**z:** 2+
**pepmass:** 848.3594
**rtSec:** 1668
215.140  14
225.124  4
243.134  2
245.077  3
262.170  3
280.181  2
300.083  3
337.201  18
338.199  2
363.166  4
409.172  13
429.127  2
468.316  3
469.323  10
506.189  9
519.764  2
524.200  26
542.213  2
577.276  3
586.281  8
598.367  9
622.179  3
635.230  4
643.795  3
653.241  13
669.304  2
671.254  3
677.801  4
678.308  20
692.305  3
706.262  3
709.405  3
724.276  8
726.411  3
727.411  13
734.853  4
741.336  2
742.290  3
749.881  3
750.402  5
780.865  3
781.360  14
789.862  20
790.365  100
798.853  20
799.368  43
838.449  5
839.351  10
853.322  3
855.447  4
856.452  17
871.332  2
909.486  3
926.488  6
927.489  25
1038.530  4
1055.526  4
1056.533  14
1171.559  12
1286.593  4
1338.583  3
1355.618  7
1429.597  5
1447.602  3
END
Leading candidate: EIS[Phospho]DDEAEEEK[Label:2H(4)]GEK[Label:2H(4)]
Confidence in the match: 99%
Mods: phosphorylation on S3, a SILAC label on K11 and a SILAC label on K14
Formula: C64H95[2H]8N16O35P
Theoretical neutral mass: 1694.7012 Da
Mass error: +1.8 ppm
Backbone bonds with an ion: 11 of 13
Residues the ladder does not order: E1-I2, E13-K14
Marked peaks: prec-H3PO4^2 at 799.37 | y8 at 927.49 | y12-H3PO4^2 at 678.31 | y3 at 337.20 | y7 at 856.45 | y9 at 1056.53 | a2 at 215.14 | y6 at 727.41 | y10 at 1171.56 | prec-H2O^2 at 839.35 | y4 at 469.32 | y5 at 598.37 | y10^2 at 586.28 | y12-H3PO4 at 1355.62 | y7-H2O at 838.45 | y11 at 1286.59 | y9-H2O at 1038.53 | y13-H3PO4^2 at 734.85 | b2-H2O at 225.12 | y6-H2O at 709.41 | y8-H2O at 909.49 | b5-H2O at 622.18 | b6-H3PO4 at 671.25 | b7-H3PO4 at 742.29 | b13-H3PO4 at 1447.60 | internal DE at 245.08 | y10-H2O^2 at 577.28 | y2-H2O at 262.17 | y11^2 at 643.80 | b2 at 243.13 | b8-H3PO4 at 871.33 | y2 at 280.18 | y9-H2O^2 at 519.76 | b5-H3PO4 at 542.21

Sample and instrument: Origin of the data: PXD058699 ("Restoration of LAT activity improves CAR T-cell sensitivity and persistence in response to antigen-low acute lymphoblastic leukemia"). Sample from Homo sapiens. Sample conditions: strain: Jurkat (CD22BBz CAR clone) co-incubated with NALM6; material: cells; time: 15 min co-incubation; extract: phosphopeptides (TiO2 and Fe-NTA enrichment); fraction: high pH fraction 11. The digesting enzyme was trypsin. The instrument in this experiment was Q Exactive HF-X; ions were fragmented by HCD.